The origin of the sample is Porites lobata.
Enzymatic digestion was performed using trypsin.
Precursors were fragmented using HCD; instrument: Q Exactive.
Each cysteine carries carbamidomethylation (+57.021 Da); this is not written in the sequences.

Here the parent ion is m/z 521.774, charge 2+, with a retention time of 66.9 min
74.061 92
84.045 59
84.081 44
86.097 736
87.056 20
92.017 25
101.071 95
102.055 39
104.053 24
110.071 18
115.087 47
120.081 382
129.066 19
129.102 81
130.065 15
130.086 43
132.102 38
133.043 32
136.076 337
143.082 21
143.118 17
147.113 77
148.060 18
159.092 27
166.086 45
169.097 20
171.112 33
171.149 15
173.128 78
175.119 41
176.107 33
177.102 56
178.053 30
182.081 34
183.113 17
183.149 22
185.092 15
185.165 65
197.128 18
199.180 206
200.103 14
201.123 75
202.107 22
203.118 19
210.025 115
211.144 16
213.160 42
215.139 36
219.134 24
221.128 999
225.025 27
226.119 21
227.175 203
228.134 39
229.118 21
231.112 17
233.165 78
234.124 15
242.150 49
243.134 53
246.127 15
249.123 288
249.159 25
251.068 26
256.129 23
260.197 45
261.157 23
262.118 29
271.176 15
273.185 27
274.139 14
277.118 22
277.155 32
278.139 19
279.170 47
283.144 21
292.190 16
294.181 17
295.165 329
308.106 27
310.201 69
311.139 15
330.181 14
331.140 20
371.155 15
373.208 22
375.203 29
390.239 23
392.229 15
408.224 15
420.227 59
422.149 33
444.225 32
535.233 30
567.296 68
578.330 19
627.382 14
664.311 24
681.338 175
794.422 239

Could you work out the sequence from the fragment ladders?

At charge 2+, a precursor m/z of 521.774 gives a neutral mass of 1041.533 Da.

Beginning at water plus a proton (19.018), read the y ions from the C-terminus:
y1 147.113: +128.095 = K
y2 260.197: +113.084 = L/I
y3 420.227: +160.030 = C(+57.02)
y4 567.296: +147.069 = F
y5 681.338: +114.042 = N
y6 794.422: +113.084 = L/I
Delta (MH+ - last y): 248.12 = possibly F + T (order not shown)

Together the steps give {248.12}LNFCLK, with each open stretch written as its mass. Mass does not tell L from I, so L stands for either.

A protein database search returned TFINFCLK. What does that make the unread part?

TF accounts for the 248.12 gap (calc. 248.116).
Whole peptide: calculated 1041.532 Da, measured 1041.533.

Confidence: 99%
Assignments:
74.06  a1+
84.08  imm. K-NH3
86.10  imm. L/I
87.06  imm. N
120.08  imm. F
129.10  y1-H2O+
130.09  y1-NH3+
133.04  imm. C(cam)
147.11  y1+
221.13  a2+
228.13  internal IN
231.11  b2-H2O+
233.17  internal FI-CO
234.12  internal NF-CO
249.12  b2+
260.20  y2+
261.16  internal FI
262.12  internal NF
308.11  internal FC
375.20  internal FIN
420.23  y3+
422.15  internal NFC
535.23  internal INFC
567.30  y4+
664.31  y5-NH3+
681.34  y5+
794.42  y6+